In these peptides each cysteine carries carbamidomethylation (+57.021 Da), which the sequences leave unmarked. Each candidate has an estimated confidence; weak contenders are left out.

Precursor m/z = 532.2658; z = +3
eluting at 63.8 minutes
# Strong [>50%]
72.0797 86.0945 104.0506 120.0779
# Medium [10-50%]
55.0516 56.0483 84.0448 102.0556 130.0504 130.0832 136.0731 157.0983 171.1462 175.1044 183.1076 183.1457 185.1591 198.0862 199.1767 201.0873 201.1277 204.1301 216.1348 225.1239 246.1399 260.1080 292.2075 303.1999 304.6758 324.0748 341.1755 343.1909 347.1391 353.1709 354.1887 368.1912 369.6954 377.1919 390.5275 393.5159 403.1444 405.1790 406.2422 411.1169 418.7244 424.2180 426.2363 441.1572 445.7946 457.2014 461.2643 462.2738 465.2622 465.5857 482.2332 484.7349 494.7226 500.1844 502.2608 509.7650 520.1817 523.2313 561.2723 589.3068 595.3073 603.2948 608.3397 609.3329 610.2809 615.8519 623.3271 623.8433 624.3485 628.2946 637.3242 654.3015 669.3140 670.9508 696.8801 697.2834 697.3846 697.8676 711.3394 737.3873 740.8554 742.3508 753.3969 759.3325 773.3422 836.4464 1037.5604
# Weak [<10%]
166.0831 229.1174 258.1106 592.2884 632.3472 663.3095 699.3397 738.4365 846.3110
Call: EIQAGEMVEFASGVK
Match confidence: 0.90
Also possible: none found
Calculated mass: 1593.7709 Da; Precursor error: +3.0 ppm; Share of listed intensity explained: 33%; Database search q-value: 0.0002; Protein match: ATP synthase subunit alpha (atp1, A0A411GRW3); Residues the ladder does not order: E1-E6, A11-S12, G13-K15
Peak identities: imm(V) 72.08 | imm(E-H2O) 84.04 | imm(L/I) 86.09 | a1 102.06 | imm(M) 104.05 | imm(F) 120.08 | b2-H2O 225.12 | y3 303.20 | y6²⁺ 304.68 | a3 343.19 | y8²⁺ 418.72 | b4-H2O 424.22 | y5 461.26 | b5-NH3 482.23 | y6 608.34 | b6-H2O 610.28 | b6 628.29 | y7 737.39 | b7 759.33 | y8 836.45

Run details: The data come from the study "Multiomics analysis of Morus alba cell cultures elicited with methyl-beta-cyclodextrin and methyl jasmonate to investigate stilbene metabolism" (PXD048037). Sample: Morus alba. Protease used: trypsin. Instrument: 6550 iFunnel Q-TOF LC/MS, CID.